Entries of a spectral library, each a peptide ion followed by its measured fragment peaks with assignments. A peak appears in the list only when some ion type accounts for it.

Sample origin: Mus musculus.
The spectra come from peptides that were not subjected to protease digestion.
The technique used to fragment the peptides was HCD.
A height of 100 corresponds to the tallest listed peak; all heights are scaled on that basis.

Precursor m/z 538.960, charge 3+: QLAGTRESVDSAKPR
101.07 5 a1
102.06 5 imm. E
129.07 2 int(AG)
141.07 2 int(GT-H2O)
159.08 2 int(GT)
175.12 3 y1
214.16 18 a2
224.14 5 b2-H2O
225.12 3 b2-NH3
242.15 7 b2
272.17 9 y2
279.67 11 y5++
296.16 2 b3-NH3
337.19 7 y6++
400.27 5 y3
458.58 5 y13+++
471.31 5 y4
520.26 4 b10-H2O++
532.95 100 precursor-H2O+++
558.34 15 y5
623.33 2 y11++
651.84 15 y12++
673.36 14 y6
678.85 3 y13-NH3++
687.36 61 y13++
743.90 8 y14++
826.41 5 b8-NH3
1040.50 3 b10-NH3
ID confidence: almost certain, 99%

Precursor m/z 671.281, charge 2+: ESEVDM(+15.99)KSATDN
102.06 62 a1
133.06 100 y1
189.09 20 a2
199.07 46 b2-H2O
217.08 51 b2
230.08 14 y2-H2O
231.06 27 y2-NH3
248.09 46 y2
328.11 59 b3-H2O
331.13 13 y3-H2O
346.13 32 b3
349.14 15 y3
427.18 16 b4-H2O
542.21 12 b5-H2O
635.30 14 y6
765.31 23 y7-NH3
782.34 18 y7
833.36 21 y8-CH4SO
879.35 12 y8-H2O
897.36 61 y8
996.43 21 y9
1191.48 10 b11-H2O
ID confidence: almost certain, 99%

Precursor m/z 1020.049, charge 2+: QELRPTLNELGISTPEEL
101.07 14 a1
102.06 18 imm. E
132.10 7 y1
230.11 8 a2
241.08 6 b2-NH3
243.13 18 y2-H2O
258.11 5 b2
261.15 8 y2
328.15 6 int(TPE)
356.15 40 int(PEE)
390.19 4 y3
457.20 3 int(TPEE)
469.23 11 y4-H2O
487.24 100 y4
527.30 6 b4
541.29 5 b9++
588.29 13 y5
597.83 5 b10++
626.34 12 b11++
682.88 3 b12++
717.39 4 b13-H2O++
838.48 3 b7
1081.57 7 b9
1194.65 6 b10
1251.68 6 b11
1336.76 5 a12
1364.76 19 b12
1451.79 6 b13
1524.84 7 a14
1534.83 6 b14-H2O
1552.84 27 b14
ID confidence: highly likely, 90%